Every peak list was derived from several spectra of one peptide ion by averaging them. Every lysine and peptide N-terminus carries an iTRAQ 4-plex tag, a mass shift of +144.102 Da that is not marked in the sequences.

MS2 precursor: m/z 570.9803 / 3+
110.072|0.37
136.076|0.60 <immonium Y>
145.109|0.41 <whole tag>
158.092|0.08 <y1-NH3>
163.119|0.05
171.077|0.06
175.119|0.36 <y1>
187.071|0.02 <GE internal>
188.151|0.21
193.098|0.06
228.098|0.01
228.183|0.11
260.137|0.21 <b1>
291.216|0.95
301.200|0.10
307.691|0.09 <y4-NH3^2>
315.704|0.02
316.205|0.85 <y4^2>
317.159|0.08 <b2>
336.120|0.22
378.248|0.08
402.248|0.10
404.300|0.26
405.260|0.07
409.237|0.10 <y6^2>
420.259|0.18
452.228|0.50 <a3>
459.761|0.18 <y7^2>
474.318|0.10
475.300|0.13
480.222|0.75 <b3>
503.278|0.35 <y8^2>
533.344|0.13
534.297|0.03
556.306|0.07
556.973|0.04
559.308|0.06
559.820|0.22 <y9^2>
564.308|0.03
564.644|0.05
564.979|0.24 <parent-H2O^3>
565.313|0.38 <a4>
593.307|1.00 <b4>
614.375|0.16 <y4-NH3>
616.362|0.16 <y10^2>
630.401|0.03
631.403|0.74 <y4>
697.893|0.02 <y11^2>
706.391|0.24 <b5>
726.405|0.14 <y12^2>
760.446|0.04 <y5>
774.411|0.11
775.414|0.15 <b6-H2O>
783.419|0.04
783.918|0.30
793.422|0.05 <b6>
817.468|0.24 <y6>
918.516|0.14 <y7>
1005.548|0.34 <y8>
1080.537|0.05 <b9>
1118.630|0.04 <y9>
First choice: DGYLISTGEPSKR
Estimated probability: 0.99
Modifications: only the fixed ones
Chemical formula: C69[13C]6H123N19[15N]2O24
Monoisotopic mass: 1709.9192 Da
Explained intensity: 69%
Residues the ladder does not order: P10-K12

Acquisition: The sample analysed here came from Plasmodium falciparum. Fragmented by HCD.